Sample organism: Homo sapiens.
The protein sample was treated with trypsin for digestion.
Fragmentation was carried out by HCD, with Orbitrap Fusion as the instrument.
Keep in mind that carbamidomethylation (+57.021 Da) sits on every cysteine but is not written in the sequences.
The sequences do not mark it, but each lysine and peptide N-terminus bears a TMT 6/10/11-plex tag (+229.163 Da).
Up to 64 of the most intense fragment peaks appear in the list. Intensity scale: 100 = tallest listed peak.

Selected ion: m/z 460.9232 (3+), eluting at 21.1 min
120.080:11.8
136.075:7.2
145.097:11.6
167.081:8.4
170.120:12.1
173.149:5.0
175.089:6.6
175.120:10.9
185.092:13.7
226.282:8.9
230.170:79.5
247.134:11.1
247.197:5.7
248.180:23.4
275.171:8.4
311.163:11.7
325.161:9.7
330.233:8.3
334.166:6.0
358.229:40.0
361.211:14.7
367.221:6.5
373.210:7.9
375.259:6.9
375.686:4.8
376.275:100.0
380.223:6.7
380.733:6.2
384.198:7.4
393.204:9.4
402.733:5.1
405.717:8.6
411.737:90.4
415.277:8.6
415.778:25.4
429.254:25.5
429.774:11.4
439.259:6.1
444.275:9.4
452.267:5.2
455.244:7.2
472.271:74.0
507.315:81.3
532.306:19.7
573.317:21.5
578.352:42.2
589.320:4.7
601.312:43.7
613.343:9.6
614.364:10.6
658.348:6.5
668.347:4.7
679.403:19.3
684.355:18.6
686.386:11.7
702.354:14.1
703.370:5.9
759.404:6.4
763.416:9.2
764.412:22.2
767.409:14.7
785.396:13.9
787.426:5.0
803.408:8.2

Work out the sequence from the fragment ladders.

The precursor at m/z 460.9232 with charge 3+ has a neutral mass of 1379.748 Da.

y-ion series, C-terminus onward, starting at 19.018 (water plus a proton):
y1 376.275: +357.257 = K(+229.16)
y2 507.315: +131.040 = M
y3 578.352: +71.037 = A
y4 679.403: +101.051 = T
MH+ - last y ion: 701.35 = a gap, not read here

We read the b series from the N-terminus, starting from a proton (1.007):
b1 358.229: +357.222 = Q with the terminal +229.16
b2 472.271: +114.042 = N
b3 601.312: +129.041 = E
b4 702.354: +101.042 = T
b5 803.408: +101.054 = T
From the final b ion to the whole peptide (MH+ minus water): 559.34 = a gap, not read here

Peptide match QNETTAMK; calc. mass 1379.748 Da.

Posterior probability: 0.99
Assigned peaks:
376.275: y1
507.315: y2
578.352: y3
679.403: y4
455.244: y6²⁺
358.229: b1
472.271: b2
601.312: b3
702.354: b4
803.408: b5
763.416: y5-NH3
684.355: b4-H2O
785.396: b5-H2O
330.233: a1
444.275: a2
573.317: a3
230.170: intact tag